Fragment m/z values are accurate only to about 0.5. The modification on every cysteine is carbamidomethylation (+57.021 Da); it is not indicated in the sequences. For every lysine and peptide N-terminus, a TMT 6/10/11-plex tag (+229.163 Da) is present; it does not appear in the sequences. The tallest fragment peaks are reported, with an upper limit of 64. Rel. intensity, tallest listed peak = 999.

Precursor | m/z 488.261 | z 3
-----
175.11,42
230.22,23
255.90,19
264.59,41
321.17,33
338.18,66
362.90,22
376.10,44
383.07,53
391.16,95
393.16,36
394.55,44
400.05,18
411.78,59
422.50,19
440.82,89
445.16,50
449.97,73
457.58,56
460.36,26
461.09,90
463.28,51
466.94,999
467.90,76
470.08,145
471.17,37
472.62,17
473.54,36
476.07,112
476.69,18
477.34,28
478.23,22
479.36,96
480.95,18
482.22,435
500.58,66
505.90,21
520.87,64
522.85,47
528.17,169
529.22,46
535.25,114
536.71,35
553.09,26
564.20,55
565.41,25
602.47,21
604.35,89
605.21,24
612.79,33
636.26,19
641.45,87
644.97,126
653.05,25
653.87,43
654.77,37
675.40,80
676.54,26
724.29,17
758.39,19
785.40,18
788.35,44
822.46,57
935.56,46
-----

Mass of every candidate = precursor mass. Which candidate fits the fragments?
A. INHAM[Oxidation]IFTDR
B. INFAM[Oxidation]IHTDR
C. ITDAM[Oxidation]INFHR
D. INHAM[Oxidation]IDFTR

INFAM[Oxidation]IHTDR, listed as B. Matched ions (b and y): 7 for A, 15 for B, 3 for C and 6 for D.

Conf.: almost certain
Annotation:
175.11 y1
391.16 y3
528.17 y4
264.59 y4^2+
641.45 y5
321.17 y5^2+
788.35 y6
604.35 b3
675.40 b4
822.46 b5
411.78 b5^2+
935.56 b6
644.97 b9^2+
482.22 precursor-H2O^3+
529.22 y4 iso1
605.21 b3 iso1
676.54 b4 iso1